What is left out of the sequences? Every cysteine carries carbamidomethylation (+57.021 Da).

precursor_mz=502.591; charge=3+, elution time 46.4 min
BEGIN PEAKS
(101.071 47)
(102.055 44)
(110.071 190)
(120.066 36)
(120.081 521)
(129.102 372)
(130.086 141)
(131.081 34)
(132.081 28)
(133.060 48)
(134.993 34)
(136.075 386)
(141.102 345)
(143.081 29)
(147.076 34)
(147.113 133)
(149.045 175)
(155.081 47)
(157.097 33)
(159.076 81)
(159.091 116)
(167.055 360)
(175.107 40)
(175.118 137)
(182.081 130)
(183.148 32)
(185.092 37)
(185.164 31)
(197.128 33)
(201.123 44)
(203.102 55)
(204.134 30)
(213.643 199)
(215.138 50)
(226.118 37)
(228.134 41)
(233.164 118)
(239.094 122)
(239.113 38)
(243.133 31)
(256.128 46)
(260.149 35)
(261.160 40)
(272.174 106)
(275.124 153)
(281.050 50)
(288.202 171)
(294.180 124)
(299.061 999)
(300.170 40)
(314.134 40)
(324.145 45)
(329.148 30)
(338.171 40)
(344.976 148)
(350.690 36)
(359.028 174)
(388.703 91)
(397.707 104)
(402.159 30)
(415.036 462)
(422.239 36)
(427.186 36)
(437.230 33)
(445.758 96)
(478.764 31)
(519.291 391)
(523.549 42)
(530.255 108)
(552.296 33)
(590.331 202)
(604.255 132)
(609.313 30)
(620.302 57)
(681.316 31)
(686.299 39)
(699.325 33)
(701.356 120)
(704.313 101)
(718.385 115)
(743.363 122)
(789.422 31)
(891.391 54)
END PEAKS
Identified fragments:
101.071	Q immonium
120.081	F immonium
129.102	y(1)-18
130.086	y(1)-17
147.113	y(1)
175.107	a(2)
185.092	b(2)-18
203.102	b(2)
226.118	int APG
256.128	b(3)-18
260.149	y(5)^2
294.180	y(2)
422.239	y(4)
519.291	y(5)
590.331	y(6)
604.255	b(7)
699.325	b(8)-18
701.356	y(7)-17
718.385	y(7)
789.422	y(8)
Candidates, best first:
#1 TTAASGDLAQAPGAFK - 0.99
Molecular formula: C65H104N18O23 | Calculated mass: 1504.7522 Da | Explained intensity: 29% | Backbone bonds with an ion: 9 of 15 | Protein's organism: Mus musculus | Precursor neutral mass: 1504.751 Da | Residues the ladder does not order: A3-D7, G13-A14

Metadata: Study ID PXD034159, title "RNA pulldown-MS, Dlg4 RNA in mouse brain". The sample was sourced from Mus musculus. Sample details: material: brain lysate; extract: RNA pulldown eluate (biotin elution). Cleaved with trypsin. The mass spectrometer was Q Exactive HF.